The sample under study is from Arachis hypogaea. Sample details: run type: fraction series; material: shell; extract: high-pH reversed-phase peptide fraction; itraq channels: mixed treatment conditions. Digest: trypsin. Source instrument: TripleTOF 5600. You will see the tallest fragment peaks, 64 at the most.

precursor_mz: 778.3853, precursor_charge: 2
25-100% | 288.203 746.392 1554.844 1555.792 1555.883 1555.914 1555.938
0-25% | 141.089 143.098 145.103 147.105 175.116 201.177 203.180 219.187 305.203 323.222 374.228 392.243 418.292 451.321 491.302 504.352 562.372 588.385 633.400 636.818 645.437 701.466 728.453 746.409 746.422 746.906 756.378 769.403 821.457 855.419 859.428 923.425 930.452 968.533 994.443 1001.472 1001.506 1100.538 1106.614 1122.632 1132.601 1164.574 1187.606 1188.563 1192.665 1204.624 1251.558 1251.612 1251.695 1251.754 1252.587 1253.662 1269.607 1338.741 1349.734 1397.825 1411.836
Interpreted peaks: y1 at 175.12 | y2 at 288.20 | y8 at 923.43 | y9 at 994.44 | b1 at 392.24 | b6 at 821.46 | b10-NH3 at 1251.56 | parent-CH4SO^2 at 746.39 | parent-H2O^2 at 769.40 | parent at 1555.79
Best match: [iTRAQ8plex]-SVAAGMNAM[Oxidation]DLR
Conf.: likely
Runners-up: [iTRAQ8plex]-SVAAGM[Oxidation]NAMDLR [unlikely]